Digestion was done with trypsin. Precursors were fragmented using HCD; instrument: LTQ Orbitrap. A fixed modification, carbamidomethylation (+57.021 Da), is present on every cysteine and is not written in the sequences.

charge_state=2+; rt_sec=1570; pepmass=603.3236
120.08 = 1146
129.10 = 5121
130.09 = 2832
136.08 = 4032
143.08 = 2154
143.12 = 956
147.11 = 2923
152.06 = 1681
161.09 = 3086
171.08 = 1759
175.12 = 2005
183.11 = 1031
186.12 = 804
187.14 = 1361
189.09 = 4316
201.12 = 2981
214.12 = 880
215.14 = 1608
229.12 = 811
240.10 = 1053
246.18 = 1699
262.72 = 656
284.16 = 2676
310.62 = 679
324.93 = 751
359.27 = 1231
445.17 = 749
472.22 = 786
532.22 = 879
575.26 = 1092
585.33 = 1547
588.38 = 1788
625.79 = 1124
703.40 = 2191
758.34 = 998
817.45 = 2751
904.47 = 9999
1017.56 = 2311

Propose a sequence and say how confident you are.
STISNDGATIVK [99%]

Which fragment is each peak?
- 129.10: y_1-H2O
- 130.09: y_1-NH3
- 147.11: y_1
- 161.09: a_2
- 171.08: b_2-H2O
- 183.11: internal-IS-H2O
- 187.14: internal-TI-CO
- 189.09: b_2
- 201.12: internal-IS
- 215.14: internal-TI
- 246.18: y_2
- 284.16: b_3-H2O
- 359.27: y_3
- 588.38: y_6
- 703.40: y_7
- 817.45: y_8
- 904.47: y_9
- 1017.56: y_10